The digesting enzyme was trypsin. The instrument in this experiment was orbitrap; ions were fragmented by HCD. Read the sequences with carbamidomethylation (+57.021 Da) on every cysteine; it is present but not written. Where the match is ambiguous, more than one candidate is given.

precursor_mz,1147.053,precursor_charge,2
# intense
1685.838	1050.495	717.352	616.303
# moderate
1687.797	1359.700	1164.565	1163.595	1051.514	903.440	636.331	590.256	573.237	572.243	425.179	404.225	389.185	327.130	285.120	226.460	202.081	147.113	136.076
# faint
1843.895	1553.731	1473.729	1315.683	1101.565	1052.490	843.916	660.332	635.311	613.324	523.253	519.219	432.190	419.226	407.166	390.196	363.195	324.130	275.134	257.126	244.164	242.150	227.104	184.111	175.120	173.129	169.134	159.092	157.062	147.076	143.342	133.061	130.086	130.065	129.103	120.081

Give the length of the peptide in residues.
21 residues.

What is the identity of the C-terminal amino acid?
That is arginine (R).

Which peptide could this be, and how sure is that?
NSTFSAPDNPVIFWTPDTGAR
Confidence in the match: confident
Other possibilities: -

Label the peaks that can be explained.
imm F (120.08), imm W (159.09), y1 (175.12), b2 (202.08), a3 (275.13), b3-H2O (285.12), int. PDN (327.13), y4 (404.23), b4-H2O (432.19), b5-H2O (519.22), int. PDNPV (523.25), b6-H2O (590.26), y6 (616.30), int. PDNPVI (636.33), y7 (717.35), y8 (903.44), y9 (1050.50), y10 (1163.60), y12 (1359.70), y13 (1473.73), y15 (1685.84), y17 (1843.90)

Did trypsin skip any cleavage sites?
The peptide contains none.

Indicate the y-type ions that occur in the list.
y1, y4, y6, y7, y8, y9, y10, y12, y13, y15 and y17.